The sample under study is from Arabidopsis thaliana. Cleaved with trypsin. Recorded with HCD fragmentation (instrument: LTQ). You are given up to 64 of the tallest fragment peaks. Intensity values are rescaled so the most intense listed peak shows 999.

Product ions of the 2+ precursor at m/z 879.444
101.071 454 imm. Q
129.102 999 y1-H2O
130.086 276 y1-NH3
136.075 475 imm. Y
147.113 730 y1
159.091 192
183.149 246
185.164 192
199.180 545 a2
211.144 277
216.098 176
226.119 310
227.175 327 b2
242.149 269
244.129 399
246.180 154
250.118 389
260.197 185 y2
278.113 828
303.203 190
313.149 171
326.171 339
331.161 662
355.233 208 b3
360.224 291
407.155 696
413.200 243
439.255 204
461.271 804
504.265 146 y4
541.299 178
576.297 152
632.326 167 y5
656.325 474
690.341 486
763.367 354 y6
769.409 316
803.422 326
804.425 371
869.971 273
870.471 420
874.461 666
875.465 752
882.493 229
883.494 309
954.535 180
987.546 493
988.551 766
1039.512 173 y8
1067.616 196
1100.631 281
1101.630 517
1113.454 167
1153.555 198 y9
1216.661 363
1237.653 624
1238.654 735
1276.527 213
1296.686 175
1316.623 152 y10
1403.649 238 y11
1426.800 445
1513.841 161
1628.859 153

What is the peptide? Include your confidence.
1. ILQSYNYLMQDEIK, high, 99%
Likely interfering peptide: KDSPLDIIAINDTGGVK, 2+, precursor 878.48. Ions: 244.129 (b2), 246.180 (y2), 303.203 (y3), 331.161 (b3), 360.224 (y4), 461.271 (y5), 541.299 (b5), 576.297 (y6), 656.325 (b6), 690.341 (y7), 769.409 (b7), 803.422 (y8), 874.461 (y9), 882.493 (b8), 987.546 (y10), 1100.631 (y11)